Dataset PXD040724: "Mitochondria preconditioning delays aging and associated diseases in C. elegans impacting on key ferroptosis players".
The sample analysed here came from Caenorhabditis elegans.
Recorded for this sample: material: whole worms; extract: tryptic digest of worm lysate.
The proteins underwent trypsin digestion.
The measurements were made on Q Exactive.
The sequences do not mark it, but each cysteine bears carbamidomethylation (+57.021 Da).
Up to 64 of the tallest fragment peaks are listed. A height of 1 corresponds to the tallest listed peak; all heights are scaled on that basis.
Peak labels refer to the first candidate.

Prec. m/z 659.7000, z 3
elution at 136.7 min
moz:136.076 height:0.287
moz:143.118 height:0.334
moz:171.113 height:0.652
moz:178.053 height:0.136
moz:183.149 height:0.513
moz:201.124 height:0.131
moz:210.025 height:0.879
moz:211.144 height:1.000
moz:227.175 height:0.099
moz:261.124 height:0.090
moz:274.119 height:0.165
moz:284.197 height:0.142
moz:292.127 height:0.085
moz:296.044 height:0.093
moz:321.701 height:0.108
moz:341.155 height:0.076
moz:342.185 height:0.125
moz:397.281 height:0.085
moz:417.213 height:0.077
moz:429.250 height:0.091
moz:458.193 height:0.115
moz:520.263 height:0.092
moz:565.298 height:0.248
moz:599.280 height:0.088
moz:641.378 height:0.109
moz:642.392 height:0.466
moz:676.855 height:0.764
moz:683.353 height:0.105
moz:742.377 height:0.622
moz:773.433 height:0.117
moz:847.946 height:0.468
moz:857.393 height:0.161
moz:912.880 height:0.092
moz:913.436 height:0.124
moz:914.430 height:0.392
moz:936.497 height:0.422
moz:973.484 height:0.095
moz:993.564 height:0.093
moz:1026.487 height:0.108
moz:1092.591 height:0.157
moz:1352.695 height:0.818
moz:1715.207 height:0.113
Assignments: 136.076 is immonium Y, 143.118 is a2, 171.113 is b2, 183.149 is int(IP-CO), 211.144 is int(IP), 261.124 is int(PY), 284.197 is b3, 321.701 is y5 2+, 342.185 is int(PLM), 417.213 is int(PYGV), 565.298 is y14 3+, 642.392 is y5, 676.855 is y11 2+, 742.377 is y12 2+, 773.433 is y6, 936.497 is y7, 1092.591 is y9, 1352.695 is y11
Best hit: AVIPLMPYGVYMPEKLR
Chance of being right: 90%
PTMs: none | Molecular formula: C93H149N21O22S2 | Calculated monoisotopic mass: 1976.0627 Da | Precursor error: +7.8 ppm | Bonds covered: 8 of 16 | Observed mass: 1976.078 Da | Order not shown by the fragments: A1-V2, P4-L5, P7-Y8, G9-V10, P13-R17